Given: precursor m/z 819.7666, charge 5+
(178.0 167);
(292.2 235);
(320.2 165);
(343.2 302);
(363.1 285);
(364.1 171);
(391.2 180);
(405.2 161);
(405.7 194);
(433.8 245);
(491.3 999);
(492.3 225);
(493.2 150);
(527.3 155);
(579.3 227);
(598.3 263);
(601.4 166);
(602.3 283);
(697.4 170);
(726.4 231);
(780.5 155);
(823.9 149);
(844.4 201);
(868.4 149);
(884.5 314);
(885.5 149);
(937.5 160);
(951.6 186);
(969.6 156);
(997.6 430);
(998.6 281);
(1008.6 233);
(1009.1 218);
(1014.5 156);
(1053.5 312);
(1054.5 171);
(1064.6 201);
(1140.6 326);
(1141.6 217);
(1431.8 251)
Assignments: 491.3 y4; 1053.5 y9; 1140.6 y10 +S; 1431.8 y12 +YQ; 343.2 b3 +RAD; 527.3 b5 +PS; 598.3 b6 +A; 726.4 b7 +Q; 884.5 b9 +TG; 997.6 b10 +I; 579.3 b11(2+) +C[Carbamidomethyl]; 937.5 b18(2+); 601.4 y5-H2O; 602.3 y5-NH3; 1008.6 b19-H2O(2+); 492.3 y4 iso1; 885.5 b9 iso1; 998.6 b10 iso1; 1054.5 y9 iso1; 1141.6 y10 iso1
Candidate: RADPSAQTGIC[Carbamidomethyl]MAVEGDNC[Carbamidomethyl]VFDGVIYQSGETFQPSC[Carbamidomethyl]K (90%)
Modified residues: carbamidomethylation on C11, carbamidomethylation on C19 and carbamidomethylation on C36 | Calculated mass: 4093.7914 Da | Intensity explained: 61% | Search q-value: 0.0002 | Order taken from the database: R1-D3, P4-S5, T8-G9, M12-N18, C19-I25, Y26-Q27, G29-Q33, P34-K37

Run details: The protease used was trypsin. Spectra were acquired by HCD fragmentation. Fragments were measured at unit resolution, so match them within 0.5 m/z.